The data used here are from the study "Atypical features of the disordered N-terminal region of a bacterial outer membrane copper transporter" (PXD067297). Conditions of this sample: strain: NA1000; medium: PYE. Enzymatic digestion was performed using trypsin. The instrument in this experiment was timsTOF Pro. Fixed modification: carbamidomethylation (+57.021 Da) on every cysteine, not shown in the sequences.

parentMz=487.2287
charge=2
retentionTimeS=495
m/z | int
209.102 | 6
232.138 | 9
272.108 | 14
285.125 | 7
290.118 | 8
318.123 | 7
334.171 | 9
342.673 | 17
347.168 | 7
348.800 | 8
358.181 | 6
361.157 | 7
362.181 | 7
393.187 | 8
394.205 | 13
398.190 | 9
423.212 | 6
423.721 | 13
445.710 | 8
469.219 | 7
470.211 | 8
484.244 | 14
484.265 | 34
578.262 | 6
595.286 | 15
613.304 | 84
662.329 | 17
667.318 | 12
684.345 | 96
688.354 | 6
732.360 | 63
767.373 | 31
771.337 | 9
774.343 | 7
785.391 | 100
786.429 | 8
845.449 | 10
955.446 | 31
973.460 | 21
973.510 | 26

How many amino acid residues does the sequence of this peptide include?
Residue count: 9.

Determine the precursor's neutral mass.
Evaluating 2 × (m/z − 1.00728) gives 972.443 Da.

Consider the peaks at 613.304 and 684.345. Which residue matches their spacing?
The difference is 71.041, which corresponds to alanine (A), residue mass 71.037.

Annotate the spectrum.
m/z 272.11: b3-H2O
m/z 290.12: b3
m/z 342.67: y6^2+
m/z 361.16: b4
m/z 484.27: y4
m/z 595.29: y5-H2O
m/z 613.30: y5
m/z 667.32: y6-NH3
m/z 684.35: y6
m/z 767.37: y7-H2O
m/z 785.39: y7
m/z 973.46: prec

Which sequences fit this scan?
{"GMTAETHAR": "secure, 99%"}

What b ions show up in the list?
b3 and b4.

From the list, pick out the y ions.
y4, y5, y6 and y7.

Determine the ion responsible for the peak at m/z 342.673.
m/z 342.673 is assigned as y6^2+, that is, the last 6 residues (AETHAR), charge 2+.